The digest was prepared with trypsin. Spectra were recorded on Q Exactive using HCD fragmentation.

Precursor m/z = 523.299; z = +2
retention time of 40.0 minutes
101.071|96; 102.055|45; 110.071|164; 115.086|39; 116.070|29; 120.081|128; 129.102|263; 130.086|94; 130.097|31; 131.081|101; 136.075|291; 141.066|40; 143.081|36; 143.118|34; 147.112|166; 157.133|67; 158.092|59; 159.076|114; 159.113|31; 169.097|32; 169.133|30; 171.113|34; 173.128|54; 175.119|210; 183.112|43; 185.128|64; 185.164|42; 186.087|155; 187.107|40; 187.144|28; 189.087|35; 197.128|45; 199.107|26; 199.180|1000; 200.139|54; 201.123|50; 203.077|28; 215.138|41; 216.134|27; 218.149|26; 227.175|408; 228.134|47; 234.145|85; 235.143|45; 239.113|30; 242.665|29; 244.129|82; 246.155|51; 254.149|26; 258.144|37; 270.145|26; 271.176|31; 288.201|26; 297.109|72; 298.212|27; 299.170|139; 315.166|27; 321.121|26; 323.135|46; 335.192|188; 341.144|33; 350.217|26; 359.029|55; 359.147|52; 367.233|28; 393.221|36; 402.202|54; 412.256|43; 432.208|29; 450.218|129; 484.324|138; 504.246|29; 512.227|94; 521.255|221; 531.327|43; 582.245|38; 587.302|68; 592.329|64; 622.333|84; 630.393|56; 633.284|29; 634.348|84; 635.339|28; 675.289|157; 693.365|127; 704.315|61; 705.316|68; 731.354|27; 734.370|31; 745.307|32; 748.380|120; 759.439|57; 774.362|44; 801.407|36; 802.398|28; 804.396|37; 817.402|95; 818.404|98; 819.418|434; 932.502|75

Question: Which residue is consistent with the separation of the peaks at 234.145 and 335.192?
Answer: The match is threonine (T): gap 101.047, residue mass 101.048.

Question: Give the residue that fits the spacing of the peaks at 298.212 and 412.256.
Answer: The residue mass of asparagine (N) is 114.043, which matches the gap of 114.044.

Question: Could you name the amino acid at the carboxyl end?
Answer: Lysine, symbol K.

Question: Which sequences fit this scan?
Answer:
* LLANIADTSK (confidence 99%)

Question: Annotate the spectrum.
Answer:
| m/z | ion |
|---|---|
| 129.102 | y(1)-H2O |
| 130.086 | y(1)-NH3 |
| 147.112 | y(1) |
| 199.180 | a(2) |
| 216.134 | y(2)-H2O |
| 227.175 | b(2) |
| 234.145 | y(2) |
| 298.212 | b(3) |
| 299.170 | LAN internal |
| 335.192 | y(3) |
| 412.256 | b(4) |
| 432.208 | y(4)-H2O |
| 450.218 | y(4) |
| 521.255 | y(5) |
| 731.354 | y(7)-NH3 |
| 748.380 | y(7) |
| 801.407 | y(8)-H2O |
| 802.398 | y(8)-NH3 |
| 819.418 | y(8) |
| 932.502 | y(9) |

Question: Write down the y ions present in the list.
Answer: y1, y2, y3, y4, y5, y7, y8 and y9.